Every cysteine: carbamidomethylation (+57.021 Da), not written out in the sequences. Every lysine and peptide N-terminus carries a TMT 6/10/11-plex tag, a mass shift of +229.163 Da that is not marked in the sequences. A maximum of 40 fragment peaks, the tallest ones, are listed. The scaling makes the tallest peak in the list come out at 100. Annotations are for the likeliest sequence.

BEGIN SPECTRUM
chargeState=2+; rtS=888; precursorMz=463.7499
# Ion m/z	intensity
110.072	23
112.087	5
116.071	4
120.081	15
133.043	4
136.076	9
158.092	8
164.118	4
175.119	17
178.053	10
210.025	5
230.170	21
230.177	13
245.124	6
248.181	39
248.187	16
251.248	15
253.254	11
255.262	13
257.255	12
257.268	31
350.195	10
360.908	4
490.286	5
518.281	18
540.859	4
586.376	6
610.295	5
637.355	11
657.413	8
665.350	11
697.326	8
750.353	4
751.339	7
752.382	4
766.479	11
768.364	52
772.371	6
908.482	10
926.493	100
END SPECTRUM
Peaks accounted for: 112.087 (imm R-NH3) | 120.081 (imm F) | 158.092 (y1-NH3) | 175.119 (y1) | 230.170 (cleaved tag) | 245.124 (y2-NH3) | 490.286 (a4) | 518.281 (b4) | 610.295 (y6) | 637.355 (a5) | 665.350 (b5) | 752.382 (b6) | 926.493 (precursor)
Peptide: SGGSFSR
Confidence: fairly high, 95%
Modifications: only the fixed ones; Molecular formula: C36[13C]4H64N11[15N]O13; Precursor mass error: +3.5 ppm; Share of listed intensity explained: 40%; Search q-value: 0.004; From protein: Keratin, type I cytoskeletal 10 (KRT10, P13645); Residues: 53-59; Neutral mass: 925.485 Da; Cleavage: one end was not made by the enzyme; Residues whose order the peaks leave open: G2-S4

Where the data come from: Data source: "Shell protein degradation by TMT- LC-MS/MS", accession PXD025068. Taxonomy: Spondylus gaederopus. Conditions of this sample: material: shell powder; extract: intracrystalline proteins, acid-soluble and acid-insoluble matrix combined; treatment: artificial ageing by heating at 110 °C; tmt channels: heating times 0, 1, 2, 4, 8, 16, 24, 48, 96, 240 h plus blank. Proteins were digested with trypsin. Instrument: Q Exactive HF.